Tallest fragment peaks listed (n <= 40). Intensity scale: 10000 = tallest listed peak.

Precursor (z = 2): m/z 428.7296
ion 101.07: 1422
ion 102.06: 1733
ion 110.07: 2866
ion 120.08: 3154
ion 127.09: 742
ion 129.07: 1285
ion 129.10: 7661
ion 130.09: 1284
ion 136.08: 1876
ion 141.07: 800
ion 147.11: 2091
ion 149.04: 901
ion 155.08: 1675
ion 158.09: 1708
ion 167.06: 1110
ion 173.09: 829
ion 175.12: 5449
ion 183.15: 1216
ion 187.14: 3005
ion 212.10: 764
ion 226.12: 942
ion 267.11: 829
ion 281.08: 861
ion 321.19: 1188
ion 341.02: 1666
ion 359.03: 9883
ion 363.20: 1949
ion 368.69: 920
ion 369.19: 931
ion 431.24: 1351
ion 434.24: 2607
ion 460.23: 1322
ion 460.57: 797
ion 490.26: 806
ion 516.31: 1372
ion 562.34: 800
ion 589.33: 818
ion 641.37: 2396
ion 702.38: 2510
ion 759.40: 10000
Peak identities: Imm-E = 102.06, a2 = 127.09, b2 = 155.08, y1-NH3 = 158.09, y1 = 175.12, b3 = 212.10, y4 = 516.31, y6 = 702.38, y7 = 759.40
Sequence: PGGEEVLR
Certainty: almost certain, 98%
Competing matches: none in contention
Modified residues: none; Chemical formula: C36H61N11O13; Explained intensity: 30%; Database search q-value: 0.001; Taxon: Mus musculus; Measured neutral mass: 855.445 Da; Order taken from the database: E5-L7

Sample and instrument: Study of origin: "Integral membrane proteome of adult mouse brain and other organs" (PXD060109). Sample source (organism): Mus musculus. Recorded for this sample: genotype: wild type; material: kidney; extract: integral membrane fraction (carbonate-extracted); time: adult. The protease used was trypsin.